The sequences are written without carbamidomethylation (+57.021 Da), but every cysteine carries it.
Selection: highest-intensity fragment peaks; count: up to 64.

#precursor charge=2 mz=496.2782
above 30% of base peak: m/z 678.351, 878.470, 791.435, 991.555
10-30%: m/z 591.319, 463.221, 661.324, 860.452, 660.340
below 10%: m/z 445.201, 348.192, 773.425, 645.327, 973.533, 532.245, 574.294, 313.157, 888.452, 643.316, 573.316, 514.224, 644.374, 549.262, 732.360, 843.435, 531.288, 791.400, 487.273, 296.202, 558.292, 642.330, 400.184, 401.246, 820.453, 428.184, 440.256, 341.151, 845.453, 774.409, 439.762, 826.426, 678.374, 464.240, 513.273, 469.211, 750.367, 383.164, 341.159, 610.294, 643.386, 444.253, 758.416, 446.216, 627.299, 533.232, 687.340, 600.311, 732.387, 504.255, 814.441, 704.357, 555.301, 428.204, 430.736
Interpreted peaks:
348.192	y3
463.221	y4
591.319	y5
678.351	y6
791.435	y7
878.470	y8
401.246	b4
644.374	b6
758.416	b7
845.453	b8
573.316	y5-18
574.294	y5-17
660.340	y6-18
661.324	y6-17
773.425	y7-18
774.409	y7-17
860.452	y8-18
430.736	y8-18^2
296.202	b3-18
487.273	precursor-18^2
991.555	precursor
444.253	int. ISKD
Peptide: LSISKDNSK 99%
Modifications: none
Calculated monoisotopic mass: 990.5346 Da
Precursor error: +7.3 ppm
Explained intensity: 77%
Backbone bonds with an ion: 8 of 8
Neutral mass: 990.542 Da

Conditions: Taxon: Arabidopsis thaliana. Seedling proteins extracted in sucrose/Tris buffer, anti-GFP magnetic bead immunoprecipitation, DTT reduction, iodoacetamide alkylation, trypsin digestion; Easy-nLC 1200 coupled to timsTOF Pro LC-MS/MS. Conditions of this sample: material: seedlings; time: 10 days; extract: anti-GFP immunoprecipitation. The peptides come from proteins digested with trypsin. Spectra were recorded on timsTOF Pro using CID fragmentation.